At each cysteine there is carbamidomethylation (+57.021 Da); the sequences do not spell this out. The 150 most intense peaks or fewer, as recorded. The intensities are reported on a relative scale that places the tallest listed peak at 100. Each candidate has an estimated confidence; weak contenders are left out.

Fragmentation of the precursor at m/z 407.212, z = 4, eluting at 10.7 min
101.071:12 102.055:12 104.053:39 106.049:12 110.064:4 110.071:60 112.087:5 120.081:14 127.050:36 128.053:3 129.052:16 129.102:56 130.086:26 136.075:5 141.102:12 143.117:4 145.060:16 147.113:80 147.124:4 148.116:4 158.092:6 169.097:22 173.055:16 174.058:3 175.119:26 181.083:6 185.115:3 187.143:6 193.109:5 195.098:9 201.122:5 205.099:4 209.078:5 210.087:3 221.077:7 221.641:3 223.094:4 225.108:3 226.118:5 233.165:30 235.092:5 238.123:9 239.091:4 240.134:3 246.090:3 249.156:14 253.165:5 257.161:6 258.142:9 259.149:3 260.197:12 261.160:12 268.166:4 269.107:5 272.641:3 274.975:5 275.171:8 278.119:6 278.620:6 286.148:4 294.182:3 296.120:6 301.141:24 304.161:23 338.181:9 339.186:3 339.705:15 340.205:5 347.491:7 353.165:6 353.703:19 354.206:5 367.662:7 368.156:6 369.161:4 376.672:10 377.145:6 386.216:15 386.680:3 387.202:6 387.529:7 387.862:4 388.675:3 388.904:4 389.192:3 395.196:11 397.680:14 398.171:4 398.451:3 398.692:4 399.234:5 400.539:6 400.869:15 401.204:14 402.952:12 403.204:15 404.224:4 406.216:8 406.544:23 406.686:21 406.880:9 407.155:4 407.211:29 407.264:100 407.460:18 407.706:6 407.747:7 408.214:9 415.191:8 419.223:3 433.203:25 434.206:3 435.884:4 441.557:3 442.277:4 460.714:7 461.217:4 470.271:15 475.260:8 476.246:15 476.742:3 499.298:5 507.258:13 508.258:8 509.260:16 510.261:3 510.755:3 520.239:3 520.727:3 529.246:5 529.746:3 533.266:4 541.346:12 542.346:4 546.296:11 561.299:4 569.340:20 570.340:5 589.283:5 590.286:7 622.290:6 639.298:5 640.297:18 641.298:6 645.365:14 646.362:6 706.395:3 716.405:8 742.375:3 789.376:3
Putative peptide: IREAVHMNNKEER
Certainty: almost certain
Competing matches: nothing close
Modifications: none
Formula: C66H112N24O22S
Cleavages seen: 10 of 12
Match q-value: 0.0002
Protein match: C3/C5 convertase (LOC106563698, A0A1S3L2E5)
Protein positions: 399-411
Taxon: Salmo salar
Measured neutral mass: 1624.819 Da
Labelled peaks: 102.06 -> Imm-E; 104.05 -> Imm-M; 110.07 -> Imm-H; 112.09 -> Imm-R-NH3; 158.09 -> y1-NH3; 175.12 -> y1; 253.17 -> b2-NH3; 272.64 -> y4-NH3^2+; 286.15 -> y2-H2O; 304.16 -> y2; 353.17 -> y8^3+; 353.70 -> b6^2+; 354.21 -> b6^2+ isotope; 386.68 -> y6-NH3^2+; 395.20 -> y6^2+; 399.23 -> b3; 402.95 -> parent-NH3^4+; 403.20 -> parent-NH3^4+ isotope; 407.21 -> parent^4+; 407.46 -> parent^4+ isotope; 415.19 -> y3-H2O; 419.22 -> b7^2+; 433.20 -> y3; 434.21 -> y3 isotope; 441.56 -> b11^3+; 442.28 -> a4; 460.71 -> y7^2+; 461.22 -> y7^2+ isotope; 470.27 -> b4; 476.25 -> b8^2+; 520.24 -> y8-H2O^2+; 520.73 -> y8-NH3^2+; 529.25 -> y8^2+; 529.75 -> y8^2+ isotope; 533.27 -> b9^2+; 541.35 -> a5; 542.35 -> a5 isotope; 561.30 -> y4; 569.34 -> b5; 570.34 -> b5 isotope; 706.40 -> b6

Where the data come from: Sample from Salmo salar. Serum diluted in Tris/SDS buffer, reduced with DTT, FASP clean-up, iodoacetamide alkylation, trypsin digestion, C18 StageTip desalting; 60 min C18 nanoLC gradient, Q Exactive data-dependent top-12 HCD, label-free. The sample: material: blood serum. Proteolysis: trypsin. The measurements used Q Exactive as the mass spectrometer and HCD for fragmentation.